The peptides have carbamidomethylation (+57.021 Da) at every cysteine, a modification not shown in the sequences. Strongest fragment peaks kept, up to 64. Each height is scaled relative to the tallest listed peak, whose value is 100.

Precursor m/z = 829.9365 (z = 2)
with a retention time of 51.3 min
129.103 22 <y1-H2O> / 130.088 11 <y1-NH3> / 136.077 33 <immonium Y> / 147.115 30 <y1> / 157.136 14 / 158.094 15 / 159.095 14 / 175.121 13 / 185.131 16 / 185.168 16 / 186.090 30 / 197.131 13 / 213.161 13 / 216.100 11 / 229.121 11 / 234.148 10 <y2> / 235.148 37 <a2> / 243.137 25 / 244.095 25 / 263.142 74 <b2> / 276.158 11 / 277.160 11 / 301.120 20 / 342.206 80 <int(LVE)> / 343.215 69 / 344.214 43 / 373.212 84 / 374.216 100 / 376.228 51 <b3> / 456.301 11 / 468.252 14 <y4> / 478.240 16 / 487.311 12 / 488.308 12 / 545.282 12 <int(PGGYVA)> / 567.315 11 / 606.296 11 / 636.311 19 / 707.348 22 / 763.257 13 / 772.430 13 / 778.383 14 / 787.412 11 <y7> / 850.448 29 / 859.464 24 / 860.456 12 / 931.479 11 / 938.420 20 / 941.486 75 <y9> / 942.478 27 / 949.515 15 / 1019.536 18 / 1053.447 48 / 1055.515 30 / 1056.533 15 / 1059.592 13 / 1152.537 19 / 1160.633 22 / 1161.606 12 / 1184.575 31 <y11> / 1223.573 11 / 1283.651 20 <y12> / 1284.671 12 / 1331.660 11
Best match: VYLVENPGGYVAYSK [99%]
Modifications: none
Calculated monoisotopic mass: 1657.8352 Da
Bond coverage: 8 of 14
Organism: Homo sapiens
Precursor neutral mass: 1657.858 Da
Specificity: one end was not made by the enzyme
Residues whose order the peaks leave open: V1-Y2, E5-N6, P7-G8, G9-V11, A12-Y13

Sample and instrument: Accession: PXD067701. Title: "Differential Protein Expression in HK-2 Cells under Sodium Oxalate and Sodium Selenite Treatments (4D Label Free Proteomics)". The sample material stems from Homo sapiens. Conditions of this sample: strain: HK-2; material: cells. Digestion: trypsin. Instrument and fragmentation method: Q Exactive, HCD.